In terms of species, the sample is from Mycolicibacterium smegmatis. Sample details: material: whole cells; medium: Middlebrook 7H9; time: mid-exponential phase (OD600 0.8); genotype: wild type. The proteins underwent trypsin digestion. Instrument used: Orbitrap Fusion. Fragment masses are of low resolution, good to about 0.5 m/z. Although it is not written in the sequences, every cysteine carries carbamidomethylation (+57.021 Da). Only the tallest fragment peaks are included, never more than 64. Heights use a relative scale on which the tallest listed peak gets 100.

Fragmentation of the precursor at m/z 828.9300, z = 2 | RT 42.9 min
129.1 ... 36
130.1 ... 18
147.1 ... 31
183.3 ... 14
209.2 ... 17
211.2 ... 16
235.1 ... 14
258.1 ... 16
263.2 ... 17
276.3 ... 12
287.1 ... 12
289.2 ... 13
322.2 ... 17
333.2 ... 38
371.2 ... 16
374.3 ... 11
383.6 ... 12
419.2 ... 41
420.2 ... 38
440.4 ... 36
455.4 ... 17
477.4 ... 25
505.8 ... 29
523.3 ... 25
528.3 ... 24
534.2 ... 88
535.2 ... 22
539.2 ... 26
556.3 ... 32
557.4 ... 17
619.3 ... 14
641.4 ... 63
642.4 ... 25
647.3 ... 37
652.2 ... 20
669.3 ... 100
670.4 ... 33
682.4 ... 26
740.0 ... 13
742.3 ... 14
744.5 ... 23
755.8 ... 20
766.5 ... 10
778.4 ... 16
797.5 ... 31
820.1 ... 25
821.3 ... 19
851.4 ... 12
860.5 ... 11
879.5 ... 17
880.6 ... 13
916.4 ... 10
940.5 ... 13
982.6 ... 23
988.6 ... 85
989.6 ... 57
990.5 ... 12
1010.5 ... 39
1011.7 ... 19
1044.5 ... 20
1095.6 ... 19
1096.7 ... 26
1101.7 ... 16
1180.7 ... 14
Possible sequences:
  FRDHIPLMIGGSGEK (near certain, 98%)
Theoretical neutral mass: 1655.8454 Da
Mass error: +0.1 ppm
Share of listed intensity explained: 62%
Bonds covered: 11 of 14
Protein: Luciferase-like oxidoreductase (MSMEI_3535, I7FMR4)
Protein positions: 172-186
Taxon: Mycolicibacterium smegmatis
Measured neutral mass: 1655.845 Da
Order not fixed by the main ion series: F1-D3, G13-E14
Marked peaks: [(129.1, "y1-18"), (147.1, "y1"), (258.1, "y2-18"), (276.3, "y2 or a2"), (287.1, "b2-17"), (333.2, "y3"), (419.2, "b3"), (420.2, "y4"), (440.4, "b7(2+)"), (477.4, "y5"), (528.3, "a4"), (534.2, "y6"), (535.2, "y6 iso1"), (539.2, "b4-17"), (556.3, "b4"), (641.4, "a5"), (647.3, "y7"), (669.3, "b5"), (670.4, "b5 iso1"), (766.5, "b6"), (778.4, "y8"), (820.1, "precursor-18(2+)"), (879.5, "b7"), (988.6, "y10"), (989.6, "y10 iso1"), (1010.5, "b8"), (1011.7, "b8 iso1"), (1101.7, "y11"), (1180.7, "b10")]